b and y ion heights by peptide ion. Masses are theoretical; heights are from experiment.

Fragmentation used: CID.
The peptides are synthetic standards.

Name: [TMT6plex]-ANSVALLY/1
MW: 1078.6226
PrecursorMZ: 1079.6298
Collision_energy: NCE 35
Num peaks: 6
415.2502 2 b2
502.2823 6 b3
601.3507 15 b4
672.3878 31 b5
785.4719 60 b6
898.5559 100 b7

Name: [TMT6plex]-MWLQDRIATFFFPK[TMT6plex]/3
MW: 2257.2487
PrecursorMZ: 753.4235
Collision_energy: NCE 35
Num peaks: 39
237.1679 2 y2^2
310.7021 3 y3^2
361.2107 9 b1
376.2757 42 y1
384.2363 1 y4^2
457.7705 1 y5^2
473.3285 82 y2
508.2943 2 y6^2
530.2840 20 b6^2
543.8129 1 y7^2
547.2900 10 b2
586.8260 8 b7^2
600.3549 7 y8^2
620.3969 24 y3
622.3446 15 b8^2
660.3741 11 b3
672.8684 12 b9^2
678.4055 100 y9^2
735.9189 43 y10^2
746.4026 12 b10^2
767.4653 17 y4
788.4327 11 b4
799.9482 8 y11^2
819.9368 51 b11^2
856.4903 17 y12^2
893.4710 48 b12^2
903.4596 36 b5
914.5338 12 y5
941.9974 6 b13^2
949.5300 45 y13^2
1015.5814 29 y6
1059.5607 2 b6
1086.6185 6 y7
1172.6448 1 b7
1199.7026 6 y8
1243.6819 2 b8
1344.7296 1 b9
1638.8663 3 b11
1785.9348 3 b12

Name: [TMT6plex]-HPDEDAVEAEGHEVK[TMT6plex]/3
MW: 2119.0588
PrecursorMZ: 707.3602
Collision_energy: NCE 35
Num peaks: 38
290.1581 1 b3^2
367.2291 30 b1
371.2265 23 y4^2
376.2757 43 y1
399.7372 17 y5^2
412.1928 18 b5^2
447.7114 28 b6^2
464.2819 7 b2
475.3441 69 y2
497.2456 9 b7^2
499.7770 27 y7^2
561.7669 29 b8^2
564.2983 8 y8^2
579.3088 23 b3
597.2855 14 b9^2
604.3867 67 y3
613.8326 7 y9^2
649.3511 21 y10^2
661.8068 16 b10^2
690.3174 10 b11^2
741.4457 20 y4
758.8469 36 b12^2
771.3859 29 y12^2
798.4671 35 y5
823.3784 100 b5
828.8994 3 y13^2
872.9024 19 b14^2
877.4257 55 y14^2
894.4155 16 b6
927.5097 15 y6
993.4839 14 b7
998.5468 11 y7
1122.5265 18 b8
1127.5895 9 y8
1193.5636 9 b9
1226.6578 1 y9
1322.6062 14 b10
1379.6277 17 b11

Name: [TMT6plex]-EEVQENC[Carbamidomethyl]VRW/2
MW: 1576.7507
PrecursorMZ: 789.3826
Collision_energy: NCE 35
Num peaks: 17
359.2128 16 b1
361.1983 4 y2
460.2667 15 y3
488.2554 44 b2
587.3238 31 b3
620.2973 6 y4
687.3377 100 b9^2
715.3824 33 b4
734.3403 49 y5
844.4250 46 b5
863.3829 15 y6
958.4679 16 b6
991.4414 28 y7
1090.5099 40 y8
1118.4985 14 b7
1217.5670 17 b8
1219.5525 25 y9

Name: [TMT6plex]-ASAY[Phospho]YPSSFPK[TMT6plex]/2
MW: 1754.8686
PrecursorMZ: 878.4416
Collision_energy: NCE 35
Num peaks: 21
301.2073 10 b1
376.2757 17 y1
388.2393 10 b2
459.2765 10 b3
473.3285 100 y2
620.3969 21 y3
684.8256 2 y9^2
702.3062 16 b4
707.4290 17 y4
794.4610 5 y5
865.3694 29 b5
891.5137 44 y6
962.4222 3 b6
1049.4542 6 b7
1054.5770 21 y7
1136.4863 1 b8
1283.5547 9 b9
1297.6067 8 y8
1368.6438 9 y9
1380.6074 2 b10
1455.6759 12 y10

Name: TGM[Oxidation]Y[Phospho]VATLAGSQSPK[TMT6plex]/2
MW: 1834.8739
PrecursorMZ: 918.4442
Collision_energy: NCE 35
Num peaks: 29
376.2757 34 y1
473.3285 18 y2
508.8005 4 y8^2
549.1415 2 b4
559.3243 11 y9^2
560.3605 100 y3
594.8429 2 y10^2
644.3771 3 y11^2
648.2099 16 b5
688.4191 3 y4
719.2470 3 b6
765.8920 4 y12^2
775.4511 2 y5
820.2947 20 b7
832.4726 7 y6
839.4097 23 y13^2
867.9204 5 y14^2
903.5097 11 y7
933.3787 3 b8
1004.4158 3 b9
1016.5938 8 y8
1061.4374 1 b10
1117.6415 2 y9
1148.4694 4 b11
1188.6786 3 y10
1276.5280 14 b12
1363.5599 11 b13
1460.6127 7 b14
1677.8120 4 y13

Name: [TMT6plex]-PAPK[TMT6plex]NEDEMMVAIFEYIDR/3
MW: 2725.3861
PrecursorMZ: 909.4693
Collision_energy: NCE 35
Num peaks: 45
348.1716 1 y5^2
398.2601 9 b2
426.7890 5 b4^2
478.2478 1 y7^2
483.8105 5 b5^2
495.3128 2 b3
513.7664 2 y8^2
548.3318 12 b6^2
563.3006 2 y9^2
566.2933 22 y4
605.8452 70 b7^2
628.8208 8 y10^2
670.3665 47 b8^2
694.3411 3 y11^2
695.3359 8 y5
735.8868 55 b9^2
758.8624 6 y12^2
801.4070 70 b10^2
816.3759 4 y13^2
842.4043 36 y6
850.9412 77 b11^2
880.8972 19 y14^2
886.4598 100 b12^2
937.9186 3 y15^2
943.0018 21 b13^2
955.4883 23 y7
966.6136 3 b5
1016.5360 12 b14^2
1026.5255 31 y8
1081.0574 32 b15^2
1095.6562 1 b6
1116.5475 5 y16^2
1125.5939 21 y9
1162.5890 10 b16^2
1165.0740 42 y17^2
1200.5925 6 y18^2
1210.6832 6 b7
1219.1310 4 b17^2
1256.6344 14 y10
1276.6445 47 b18^2
1339.7258 1 b8
1387.6748 9 y11
1470.7662 2 b9
1516.7174 26 y12
1631.7444 2 y13

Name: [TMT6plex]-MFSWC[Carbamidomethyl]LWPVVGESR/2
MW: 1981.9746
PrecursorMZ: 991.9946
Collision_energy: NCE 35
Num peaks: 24
361.2107 16 b1
448.2150 9 y4
508.2791 20 b2
547.2834 7 y5
595.3112 23 b3
646.3519 11 y6
743.4046 100 y7
781.3904 19 b4
811.8928 1 y13^2
929.4839 53 y8
941.4211 37 b5
1042.5680 25 y9
1054.5051 69 b6
1202.5986 35 y10
1240.5845 68 b7
1337.6372 1 b8
1388.6780 22 y11
1436.7057 10 b9
1475.7100 31 y12
1535.7740 9 b10
1592.7955 1 b11
1622.7784 26 y13
1721.8381 7 b12
1808.8701 3 b13

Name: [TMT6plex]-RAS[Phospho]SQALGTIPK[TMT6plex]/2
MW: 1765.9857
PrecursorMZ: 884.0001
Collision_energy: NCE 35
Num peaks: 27
376.2757 11 y1
386.2713 6 b1
429.2865 1 y6^2
455.7209 5 b6^2
457.3084 2 b2
473.3285 100 y2
586.4125 13 y3
624.3068 2 b3
647.8395 4 b10^2
655.8495 2 y10^2
687.4603 4 y4
696.3659 3 b11^2
711.3388 2 b4
744.4817 25 y5
839.3974 24 b5
857.5658 25 y6
910.4345 8 b6
928.6029 13 y7
1023.5186 17 b7
1056.6615 6 y8
1080.5400 3 b8
1143.6935 16 y9
1181.5878 5 b9
1294.6718 33 b10
1310.6919 2 y10
1381.7290 3 y11
1391.7245 1 b11

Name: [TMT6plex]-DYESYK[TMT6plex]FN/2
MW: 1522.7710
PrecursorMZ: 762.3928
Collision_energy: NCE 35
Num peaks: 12
345.1971 31 b1
508.2605 14 b2
508.7661 3 y6^2
622.8318 100 b6^2
637.3031 57 b3
696.3660 72 b7^2
724.3351 16 b4
800.4504 9 y4
887.4824 45 y5
1016.5250 12 y6
1179.5884 23 y7
1244.6564 1 b6

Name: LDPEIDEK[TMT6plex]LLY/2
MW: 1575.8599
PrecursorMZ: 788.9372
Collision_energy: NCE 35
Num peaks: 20
295.1652 1 y2
455.2137 3 b4
505.2920 1 y6^2
561.8340 1 y7^2
568.2977 2 b5
585.3162 14 b8^2
626.3553 2 y8^2
641.8582 24 b9^2
674.8817 36 y9^2
683.3246 2 b6
698.4003 100 b10^2
732.3952 1 y10^2
765.5072 4 y4
812.3672 1 b7
894.5498 9 y5
1009.5767 6 y6
1122.6608 2 y7
1169.6251 3 b8
1282.7092 3 b9
1348.7561 2 y9